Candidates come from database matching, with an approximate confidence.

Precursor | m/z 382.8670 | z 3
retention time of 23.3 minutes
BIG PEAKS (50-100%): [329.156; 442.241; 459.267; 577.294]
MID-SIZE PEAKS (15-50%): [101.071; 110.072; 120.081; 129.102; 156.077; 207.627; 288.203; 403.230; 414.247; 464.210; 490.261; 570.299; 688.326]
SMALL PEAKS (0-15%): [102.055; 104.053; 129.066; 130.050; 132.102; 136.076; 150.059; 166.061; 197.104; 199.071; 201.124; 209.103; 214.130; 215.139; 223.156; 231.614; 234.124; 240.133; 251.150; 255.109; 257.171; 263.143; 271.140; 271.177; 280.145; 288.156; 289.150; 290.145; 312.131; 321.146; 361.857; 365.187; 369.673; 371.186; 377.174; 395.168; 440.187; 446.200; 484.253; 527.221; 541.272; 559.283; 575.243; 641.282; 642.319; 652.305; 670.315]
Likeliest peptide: GRDLQSSDRL - 99%
Modifications: none; Formula: C45H79N17O18; Monoisotopic mass: 1145.5789 Da; Intensity explained: 51%; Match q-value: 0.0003; From protein: Glucose-6-phosphate 1-dehydrogenase (G6PD, P11413); Position in protein: 174-183
Fragment annotation: 101.071 imm(Q), 132.102 y1, 156.077 b3-18(2+), 197.104 b2-17, 214.130 b2, 271.177 y2-17, 280.145 y5-18(2+), 288.203 y2, 289.150 y5(2+), 312.131 b3-17, 329.156 b3, 403.230 y3, 414.247 a4, 442.241 b4, 446.200 int. SSDR, 490.261 y4, 559.283 y5-18, 570.299 b5, 577.294 y5, 688.326 y6-17

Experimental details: Origin (species): Homo sapiens. Proteolytic enzyme: chymotrypsin. Instrument: Q Exactive Plus; fragmentation: HCD.